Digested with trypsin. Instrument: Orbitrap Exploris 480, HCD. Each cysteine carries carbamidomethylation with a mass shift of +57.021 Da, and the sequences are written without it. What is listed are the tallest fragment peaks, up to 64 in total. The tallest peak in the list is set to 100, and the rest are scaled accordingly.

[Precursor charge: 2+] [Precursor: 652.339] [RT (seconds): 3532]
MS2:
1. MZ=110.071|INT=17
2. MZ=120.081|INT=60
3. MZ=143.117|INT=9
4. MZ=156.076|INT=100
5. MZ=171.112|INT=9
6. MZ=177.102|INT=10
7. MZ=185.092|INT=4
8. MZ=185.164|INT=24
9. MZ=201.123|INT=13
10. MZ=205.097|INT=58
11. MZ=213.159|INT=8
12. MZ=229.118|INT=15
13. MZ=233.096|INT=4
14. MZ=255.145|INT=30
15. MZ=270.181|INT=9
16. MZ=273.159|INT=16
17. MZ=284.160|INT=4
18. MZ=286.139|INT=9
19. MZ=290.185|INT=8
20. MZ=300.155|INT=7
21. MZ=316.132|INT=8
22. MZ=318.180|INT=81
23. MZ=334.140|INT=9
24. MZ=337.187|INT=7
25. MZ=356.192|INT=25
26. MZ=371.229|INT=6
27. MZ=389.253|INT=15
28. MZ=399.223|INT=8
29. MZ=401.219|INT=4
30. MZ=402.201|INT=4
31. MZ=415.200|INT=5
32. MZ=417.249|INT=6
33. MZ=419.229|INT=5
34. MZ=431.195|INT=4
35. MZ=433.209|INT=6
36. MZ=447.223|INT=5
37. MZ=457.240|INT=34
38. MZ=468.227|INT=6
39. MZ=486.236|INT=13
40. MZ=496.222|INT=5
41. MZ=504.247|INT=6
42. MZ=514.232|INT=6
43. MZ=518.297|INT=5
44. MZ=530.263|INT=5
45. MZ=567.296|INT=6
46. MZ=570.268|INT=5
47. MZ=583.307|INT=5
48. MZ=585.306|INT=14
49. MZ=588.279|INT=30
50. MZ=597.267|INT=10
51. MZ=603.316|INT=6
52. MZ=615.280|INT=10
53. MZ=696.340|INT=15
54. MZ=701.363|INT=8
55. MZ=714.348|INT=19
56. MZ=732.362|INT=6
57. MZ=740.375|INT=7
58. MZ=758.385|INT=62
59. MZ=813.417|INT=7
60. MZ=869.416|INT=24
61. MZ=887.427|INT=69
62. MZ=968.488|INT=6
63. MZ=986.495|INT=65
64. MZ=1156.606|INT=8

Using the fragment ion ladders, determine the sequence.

Converting the precursor at m/z 652.339 (2+) to neutral mass gives 1302.663 Da.

y ions, from the C-terminus, starting at water plus a proton (19.018):
y1 156.076: +137.058 = H
y2 255.145: +99.069 = V
y3 356.192: +101.047 = T
y4 457.240: +101.048 = T
y5 588.279: +131.039 = M
y6 701.363: +113.084 = L/I
y7 758.385: +57.022 = G
y8 887.427: +129.042 = E
y9 986.495: +99.068 = V
y11 1156.606: +170.111 = a gap consistent with A + V, or G + L/I
Delta mass, final y ion to intact peptide (MH+): 147.06 = F

The b series goes from the N-terminus, and its starting value is a proton (1.007):
b2 205.097: +204.090 = a gap consistent with F + G
b3 318.180: +113.083 = L/I
b4 417.249: +99.069 = V
b? 603.316: +186.067 = a gap consistent with W, or A + D, or E + G

Across the two ladders, b 205.097 to the complement of y 1156.606: 57.02 = G

The match is the peptide FGIVEGLMTTVH. Its calculated mass is 1302.664 Da. Caveat: nothing in these steps tells L from I.

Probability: 99%
Identified fragments: 110.07 H immonium | 120.08 F immonium | 143.12 int GI-CO | 156.08 y1 | 171.11 int GI | 177.10 a2 | 185.16 int IV-CO | 201.12 int TV | 205.10 b2 | 213.16 int IV | 229.12 int VE | 233.10 int MT | 255.15 y2 | 270.18 int GIV | 286.14 int VEG | 290.19 a3 | 300.16 int EGL | 316.13 int MTT-H2O | 318.18 b3 | 334.14 int MTT | 356.19 y3 | 389.25 a4 | 399.22 int GIVE | 417.25 b4 | 431.20 int EGLM | 433.21 int MTTV | 447.22 int LMTT | 457.24 y4 | 570.27 y5-H2O | 585.31 b6-H2O | 588.28 y5 | 603.32 b6 | 701.36 y6 | 740.38 y7-H2O | 758.39 y7 | 869.42 y8-H2O | 887.43 y8 | 968.49 y9-H2O | 986.50 y9 | 1156.61 y11